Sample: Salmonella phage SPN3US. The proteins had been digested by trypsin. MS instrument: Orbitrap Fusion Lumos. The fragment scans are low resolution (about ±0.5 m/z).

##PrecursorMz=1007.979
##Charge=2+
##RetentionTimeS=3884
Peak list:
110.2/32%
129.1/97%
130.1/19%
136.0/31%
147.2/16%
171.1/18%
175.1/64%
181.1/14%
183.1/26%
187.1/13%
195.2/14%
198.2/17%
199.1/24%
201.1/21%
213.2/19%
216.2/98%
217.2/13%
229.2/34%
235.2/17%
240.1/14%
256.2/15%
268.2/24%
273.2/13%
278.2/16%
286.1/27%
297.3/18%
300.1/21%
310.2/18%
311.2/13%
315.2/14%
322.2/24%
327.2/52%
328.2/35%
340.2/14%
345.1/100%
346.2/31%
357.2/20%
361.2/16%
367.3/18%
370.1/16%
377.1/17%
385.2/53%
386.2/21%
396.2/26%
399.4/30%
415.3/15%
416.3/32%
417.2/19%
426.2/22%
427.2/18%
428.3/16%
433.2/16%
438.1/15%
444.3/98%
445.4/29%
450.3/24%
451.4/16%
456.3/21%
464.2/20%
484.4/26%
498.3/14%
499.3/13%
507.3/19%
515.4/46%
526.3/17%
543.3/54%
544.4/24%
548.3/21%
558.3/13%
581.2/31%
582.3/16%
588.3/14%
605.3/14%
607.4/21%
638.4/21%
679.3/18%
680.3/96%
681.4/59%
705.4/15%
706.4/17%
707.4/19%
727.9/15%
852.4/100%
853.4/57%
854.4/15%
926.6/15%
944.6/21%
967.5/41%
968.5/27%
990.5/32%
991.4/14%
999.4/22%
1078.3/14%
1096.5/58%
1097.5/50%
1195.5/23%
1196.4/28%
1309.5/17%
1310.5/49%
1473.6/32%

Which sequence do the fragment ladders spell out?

For precursor m/z 1007.979 and charge 2+: neutral mass 2013.943 Da.

y ions read from the C-terminal end; the starting point is water plus a proton (19.018):
y1 175.1: +156.1 = R
y2 322.2: +147.1 = F
y3 450.3: +128.1 = K/Q
y4 581.2: +130.9 = M
y5 680.3: +99.1 = V
y7 852.4: +172.1 = maybe A + T, or D + G; order not shown
y8 967.5: +115.1 = D
y9 1096.5: +129.0 = E
y10 1195.5: +99.0 = V
y11 1309.5: +114.0 = N
Spacing between the final y ion and MH+: 705.5 = a gap, not read here

b ions, from the N-terminus, starting at a proton (1.007):
b2 216.2: +215.2 = maybe K/Q + S, or N + T; order not shown
b3 345.1: +128.9 = E
b4 444.3: +99.2 = V
b5 543.3: +99.0 = V
b6 706.4: +163.1 = Y

Reading, N- to C-terminus: <gap 215.2>EVVYNVED<gap 172.1>VM(K/Q)FR (unresolved stretches are given as masses).

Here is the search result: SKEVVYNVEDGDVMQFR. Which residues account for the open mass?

215.2 = SK (calculated 215.127)
172.1 = GD (calculated 172.048)
Total: 2013.947 Da calculated, 2013.943 Da from the precursor.

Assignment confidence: very high, 99%
Peak assignments:
| m/z | ion |
|---|---|
| 136.0 | imm Y |
| 175.1 | y1 |
| 199.1 | b2-NH3 |
| 216.2 | b2 |
| 322.2 | y2 |
| 327.2 | b3-H2O |
| 345.1 | b3 |
| 416.3 | a4 |
| 426.2 | b4-H2O |
| 433.2 | y3-NH3 |
| 444.3 | b4 |
| 445.4 | b4 isotope |
| 450.3 | y3 |
| 484.4 | y8²⁺ |
| 526.3 | b5-NH3 |
| 543.3 | b5 |
| 544.4 | b5 isotope |
| 581.2 | y4 |
| 680.3 | y5 |
| 706.4 | b6 |
| 852.4 | y7 |
| 853.4 | y7 isotope |
| 967.5 | y8 |
| 968.5 | y8 isotope |
| 1096.5 | y9 |
| 1097.5 | y9 isotope |
| 1195.5 | y10 |
| 1309.5 | y11 |